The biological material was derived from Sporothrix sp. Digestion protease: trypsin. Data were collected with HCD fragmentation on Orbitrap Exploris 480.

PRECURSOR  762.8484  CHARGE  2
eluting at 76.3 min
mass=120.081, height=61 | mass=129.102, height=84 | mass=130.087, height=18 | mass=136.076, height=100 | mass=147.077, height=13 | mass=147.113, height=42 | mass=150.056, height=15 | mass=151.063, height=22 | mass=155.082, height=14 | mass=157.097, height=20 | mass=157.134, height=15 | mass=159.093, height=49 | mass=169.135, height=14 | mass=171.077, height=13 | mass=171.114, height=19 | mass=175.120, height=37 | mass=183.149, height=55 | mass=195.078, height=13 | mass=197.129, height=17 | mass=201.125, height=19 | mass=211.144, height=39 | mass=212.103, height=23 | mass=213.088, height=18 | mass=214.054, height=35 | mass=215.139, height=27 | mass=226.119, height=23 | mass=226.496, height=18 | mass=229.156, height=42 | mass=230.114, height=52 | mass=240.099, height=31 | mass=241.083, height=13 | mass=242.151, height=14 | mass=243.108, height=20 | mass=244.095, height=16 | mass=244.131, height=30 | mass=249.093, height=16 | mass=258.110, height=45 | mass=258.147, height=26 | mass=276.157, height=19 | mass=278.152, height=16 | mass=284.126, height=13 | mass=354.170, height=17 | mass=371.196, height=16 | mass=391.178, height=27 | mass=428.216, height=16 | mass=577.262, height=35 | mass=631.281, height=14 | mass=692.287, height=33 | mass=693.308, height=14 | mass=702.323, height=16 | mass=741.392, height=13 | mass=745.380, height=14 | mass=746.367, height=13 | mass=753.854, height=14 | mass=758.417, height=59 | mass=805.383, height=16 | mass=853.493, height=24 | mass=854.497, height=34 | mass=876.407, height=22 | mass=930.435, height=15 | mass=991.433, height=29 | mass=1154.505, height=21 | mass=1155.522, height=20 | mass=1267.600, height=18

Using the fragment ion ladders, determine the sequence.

Precursor (2+) at m/z 762.8484: neutral mass 1523.682 Da.

y series, C-terminal end first, starting from the mass of water plus a proton (19.018):
y1 147.113: +128.095 = K
y2 276.157: +129.044 = E
y3 391.178: +115.021 = D
y4 577.262: +186.084 = W
y5 692.287: +115.025 = D
y6 805.383: +113.096 = L/I
y7 876.407: +71.024 = A
y8 991.433: +115.026 = D
y9 1154.505: +163.072 = Y
y10 1267.600: +113.095 = L/I
End of the y ladder to MH+: 257.09 = a gap consistent with C(+57.02) + P, or E + Q

We read the b series from the N-terminus, starting from a proton (1.007):
b2 258.110: +257.103 = a gap consistent with A + W, or C(+57.02) + P, or E + Q
b3 371.196: +113.086 = L/I

These steps get as far as {257.103}LYDALDWDEK, leaving the gaps open. Leu and Ile weigh the same, so both are written L.

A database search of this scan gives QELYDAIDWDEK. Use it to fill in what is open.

257.103 Da is QE, whose residues add up to 257.101.
The peptide's calculated mass is 1523.678 Da.

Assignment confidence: 0.99
Fragment annotation:
* 129.102 = y(1)-H2O+
* 130.087 = y(1)-NH3+
* 136.076 = imm(Y)
* 147.113 = y(1)+
* 159.093 = imm(W)
* 230.114 = a(2)+
* 240.099 = b(2)-H2O+
* 241.083 = b(2)-NH3+
* 258.110 = b(2)+
* 258.147 = y(2)-H2O+
* 276.157 = y(2)+
* 354.170 = b(3)-NH3+
* 371.196 = b(3)+
* 391.178 = y(3)+
* 577.262 = y(4)+
* 631.281 = b(5)-H2O+
* 692.287 = y(5)+
* 702.323 = b(6)-H2O+
* 753.854 = precursor-H2O++
* 805.383 = y(6)+
* 876.407 = y(7)+
* 930.435 = b(8)-H2O+
* 991.433 = y(8)+
* 1154.505 = y(9)+
* 1267.600 = y(10)+